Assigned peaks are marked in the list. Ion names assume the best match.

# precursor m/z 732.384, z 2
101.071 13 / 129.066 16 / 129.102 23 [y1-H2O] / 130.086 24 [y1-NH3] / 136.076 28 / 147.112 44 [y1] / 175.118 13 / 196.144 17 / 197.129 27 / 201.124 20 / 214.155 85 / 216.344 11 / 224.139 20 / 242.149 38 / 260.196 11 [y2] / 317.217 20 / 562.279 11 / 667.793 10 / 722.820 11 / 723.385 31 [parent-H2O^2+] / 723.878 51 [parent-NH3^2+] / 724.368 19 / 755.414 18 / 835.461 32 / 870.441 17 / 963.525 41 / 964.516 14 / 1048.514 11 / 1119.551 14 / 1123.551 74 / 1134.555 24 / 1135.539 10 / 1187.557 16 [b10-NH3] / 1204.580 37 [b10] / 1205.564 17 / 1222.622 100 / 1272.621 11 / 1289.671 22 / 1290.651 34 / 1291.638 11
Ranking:
1. KEVDEFLDDIIK (possible)
Precursor neutral mass: 1462.753 Da

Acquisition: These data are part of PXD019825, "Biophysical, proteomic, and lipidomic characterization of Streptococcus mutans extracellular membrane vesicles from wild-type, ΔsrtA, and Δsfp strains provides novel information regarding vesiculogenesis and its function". This sample is of Streptococcus mutans serotype C origin. Sample details: material: cytoplasmic membrane; medium: Terleckyj defined medium; genotype: srtA deletion. Enzyme: trypsin. Run on Q Exactive HF.